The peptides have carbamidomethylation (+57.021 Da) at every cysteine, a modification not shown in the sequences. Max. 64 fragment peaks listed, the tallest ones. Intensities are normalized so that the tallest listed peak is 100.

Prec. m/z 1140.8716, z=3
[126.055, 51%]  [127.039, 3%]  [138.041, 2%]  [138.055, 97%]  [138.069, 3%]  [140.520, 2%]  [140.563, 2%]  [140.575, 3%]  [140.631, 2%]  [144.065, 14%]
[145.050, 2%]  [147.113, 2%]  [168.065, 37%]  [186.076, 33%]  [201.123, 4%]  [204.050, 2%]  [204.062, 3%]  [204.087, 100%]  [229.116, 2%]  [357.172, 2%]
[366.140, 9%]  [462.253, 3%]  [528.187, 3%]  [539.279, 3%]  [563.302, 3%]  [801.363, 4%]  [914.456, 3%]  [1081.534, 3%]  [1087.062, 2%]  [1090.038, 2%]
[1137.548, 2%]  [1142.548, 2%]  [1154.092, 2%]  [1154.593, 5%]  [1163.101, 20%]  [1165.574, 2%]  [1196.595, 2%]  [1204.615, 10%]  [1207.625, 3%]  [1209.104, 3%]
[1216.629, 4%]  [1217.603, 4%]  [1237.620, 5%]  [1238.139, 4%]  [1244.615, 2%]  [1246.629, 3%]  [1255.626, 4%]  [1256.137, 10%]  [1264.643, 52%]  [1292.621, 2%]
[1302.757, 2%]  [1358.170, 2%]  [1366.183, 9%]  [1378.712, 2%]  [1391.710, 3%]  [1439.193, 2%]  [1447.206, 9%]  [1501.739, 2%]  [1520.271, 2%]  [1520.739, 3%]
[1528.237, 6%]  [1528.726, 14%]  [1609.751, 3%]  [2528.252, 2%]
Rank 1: DLQSLEDILHQVEN(HexNAc3Hex3)KTSEVK, strong
Chemical formula: C141H234N30O67
Theoretical neutral mass: 3419.5826 Da
Error: +3.0 ppm
Cleavages seen: 9 of 19
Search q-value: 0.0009
Protein: Fibrinogen gamma chain (FGG, P02679)
Observed mass: 3419.593 Da
Residues the ladder does not order: D1-L2, S4-D7, L9-V12, N14-K15, S17-V19
Assigned peaks:
138.055  ox HexNAc fragment
144.065  ox HexNAc fragment
147.113  y1+
168.065  ox HexNAc-2H2O
186.076  ox HexNAc-H2O
201.123  a2+
204.087  ox HexNAc
229.116  b2+
357.172  b3+
366.140  ox HexHexNAc
462.253  y4+
528.187  ox Hex2HexNAc
539.279  b5-H2O+
563.302  y5+
801.363  b7+
914.456  b8+
1081.534  b19-NH3++
1090.038  b19++
1163.101  Y0++
1264.643  Y1++
1366.183  Y2++
1391.710  b12+
1447.206  Y3++
1520.739  b13+
1528.237  Y4++
1528.726  Y4++ M+1
2528.252  Y1+

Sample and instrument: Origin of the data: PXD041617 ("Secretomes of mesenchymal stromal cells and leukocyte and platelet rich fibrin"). The sample derives from Homo sapiens. Sample conditions: material: L-PRF conditioned medium; extract: conditioned medium, 3 kDa ultrafiltration. Proteins were proteolysed with trypsin. Instrument: LTQ Orbitrap Elite; fragmentation: HCD.